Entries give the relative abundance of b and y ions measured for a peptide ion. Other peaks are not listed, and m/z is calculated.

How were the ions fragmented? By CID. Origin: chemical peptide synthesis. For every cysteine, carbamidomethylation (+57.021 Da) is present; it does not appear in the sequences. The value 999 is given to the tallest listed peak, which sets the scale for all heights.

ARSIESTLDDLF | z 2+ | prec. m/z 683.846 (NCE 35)
1201.606 (140) (b11)
1139.547 (10) (y10)
1088.522 (290) (b10)
1052.515 (20) (y9)
973.495 (100) (b9)
939.431 (30) (y8)
858.468 (180) (b8)
810.388 (60) (y7)
745.384 (80) (b7)
723.356 (30) (y6)
644.336 (60) (b6)
622.308 (50) (y5)
601.307 (999) (b11(2+))
557.304 (170) (b5)
544.765 (280) (b10(2+))
509.224 (40) (y4)
487.251 (30) (b9(2+))
429.738 (30) (b8(2+))
428.262 (50) (b4)
394.197 (10) (y3)
279.170 (40) (y2)
228.146 (10) (b2)

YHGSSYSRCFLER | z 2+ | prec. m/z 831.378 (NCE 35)
1487.637 (999) (b12)
1361.627 (71) (y11)
1358.595 (143) (b11)
1304.605 (31) (y10)
1245.511 (82) (b10)
1217.573 (61) (y9)
1130.541 (51) (y8)
1098.442 (61) (b9)
967.478 (41) (y7)
938.411 (235) (b8)
880.446 (31) (y6)
782.310 (92) (b7)
749.846 (347) (y12(2+))
744.322 (336) (b12(2+))
724.345 (510) (y5)
695.278 (102) (b6)
681.317 (601) (y11(2+))
679.801 (184) (b11(2+))
652.806 (112) (y10(2+))
623.259 (102) (b10(2+))
609.290 (122) (y9(2+))
565.774 (102) (y8(2+))
564.314 (173) (y4)
549.725 (20) (b9(2+))
532.215 (61) (b5)
484.243 (20) (y7(2+))
469.709 (20) (b8(2+))
445.183 (51) (b4)
440.727 (41) (y6(2+))
417.246 (71) (y3)
358.151 (153) (b3)
304.162 (82) (y2)
301.130 (816) (b2)

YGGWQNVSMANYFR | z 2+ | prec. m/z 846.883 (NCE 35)
1518.647 (30) (b13)
1371.579 (40) (b12)
1229.573 (190) (y10)
1208.515 (30) (b11)
1101.515 (300) (y9)
1094.472 (60) (b10)
1023.435 (50) (b9)
987.472 (160) (y8)
892.395 (30) (b8)
888.403 (999) (y7)
805.363 (260) (b7)
801.371 (200) (y6)
765.351 (20) (y13(2+))
736.841 (30) (y12(2+))
708.330 (50) (y11(2+))
706.294 (40) (b6)
670.331 (230) (y5)
615.290 (10) (y10(2+))
599.294 (170) (y4)
592.251 (70) (b5)
485.251 (80) (y3)
464.193 (50) (b4)
322.187 (50) (y2)

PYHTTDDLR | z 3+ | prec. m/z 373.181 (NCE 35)
720.352 (20) (y6)
715.305 (20) (b6)
619.305 (80) (y5)
518.257 (240) (y4)
510.741 (120) (y8(2+))
499.230 (20) (b4)
472.211 (10) (b8(2+))
429.209 (20) (y7(2+))
415.669 (859) (b7(2+))
403.230 (90) (y3)
398.182 (200) (b3)
360.680 (40) (y6(2+))
358.156 (210) (b6(2+))
310.156 (40) (y5(2+))
300.642 (110) (b5(2+))
288.203 (999) (y2)
261.123 (10) (b2)
259.632 (10) (y4(2+))
250.119 (60) (b4(2+))
199.595 (30) (b3(2+))
175.119 (30) (y1)

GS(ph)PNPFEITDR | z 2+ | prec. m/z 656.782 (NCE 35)
1138.445 (50) (b10)
1088.537 (20) (y9)
991.484 (70) (y8)
922.371 (80) (b8)
877.441 (559) (y7)
809.287 (100) (b7)
780.389 (30) (y6)
680.244 (20) (b6)
633.320 (170) (y5)
628.271 (799) (y10(2+))
544.772 (999) (y9(2+))
533.176 (20) (b5)
504.278 (290) (y4)
496.246 (20) (y8(2+))
439.224 (40) (y7(2+))
436.123 (130) (b4)
391.194 (200) (y3)
322.080 (10) (b3)
317.164 (10) (y5(2+))
290.146 (50) (y2)

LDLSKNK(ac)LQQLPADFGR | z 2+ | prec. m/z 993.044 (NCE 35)
1810.970 (10) (b16)
1753.948 (20) (b15)
1606.880 (220) (b14)
1556.854 (10) (y13)
1491.853 (30) (b13)
1428.759 (220) (y12)
1323.763 (420) (b11)
1314.716 (110) (y11)
1210.679 (110) (b10)
1144.611 (180) (y10)
1082.620 (90) (b9)
1031.527 (160) (y9)
954.562 (150) (b8)
936.502 (40) (y16(2+))
905.989 (20) (b16(2+))
903.468 (160) (y8)
878.989 (689) (y15(2+))
877.478 (10) (b15(2+))
841.478 (80) (b7)
822.447 (110) (y14(2+))
778.931 (100) (y13(2+))
775.410 (290) (y7)
714.883 (10) (y12(2+))
671.372 (50) (b6)
662.326 (999) (y6)
605.843 (10) (b10(2+))
565.273 (30) (y5)
557.329 (20) (b5)
494.236 (70) (y4)
429.234 (20) (b4)
379.209 (390) (y3)

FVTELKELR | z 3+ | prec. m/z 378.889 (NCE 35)
658.425 (59) (y5)
545.341 (39) (y4)
494.295 (901) (y8(2+))
477.234 (59) (b4)
444.761 (999) (y7(2+))
417.246 (98) (y3)
394.237 (20) (y6(2+))
348.192 (20) (b3)
329.716 (823) (y5(2+))
288.203 (137) (y2)
247.144 (353) (b2)

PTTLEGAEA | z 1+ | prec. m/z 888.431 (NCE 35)
799.383 (999) (b8)
690.330 (70) (y7)
670.341 (440) (b7)
599.304 (60) (b6)
589.283 (60) (y6)
542.282 (350) (b5)
476.199 (40) (y5)
413.239 (40) (b4)
300.155 (30) (b3)

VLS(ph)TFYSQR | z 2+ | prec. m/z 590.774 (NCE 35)
1081.471 (30) (y8)
1006.428 (40) (b8)
968.387 (999) (y7)
878.370 (10) (b7)
801.389 (280) (y6)
791.338 (60) (b6)
700.341 (410) (y5)
628.274 (90) (b5)
553.273 (989) (y4)
541.239 (70) (y8(2+))
484.697 (100) (y7(2+))
481.206 (30) (b4)
401.198 (50) (y6(2+))
390.210 (749) (y3)
380.158 (280) (b3)
350.674 (40) (y5(2+))
303.178 (230) (y2)
277.140 (10) (y4(2+))
213.160 (380) (b2)
175.119 (70) (y1)

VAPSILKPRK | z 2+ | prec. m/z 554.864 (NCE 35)
938.615 (50) (y8)
841.562 (20) (y7)
754.530 (20) (y6)
641.446 (110) (y5)
581.366 (30) (b6)
528.362 (70) (y4)
505.329 (80) (y9(2+))
481.811 (30) (b9(2+))
469.811 (999) (y8(2+))
468.282 (20) (b5)
400.267 (80) (y3)
377.769 (10) (y6(2+))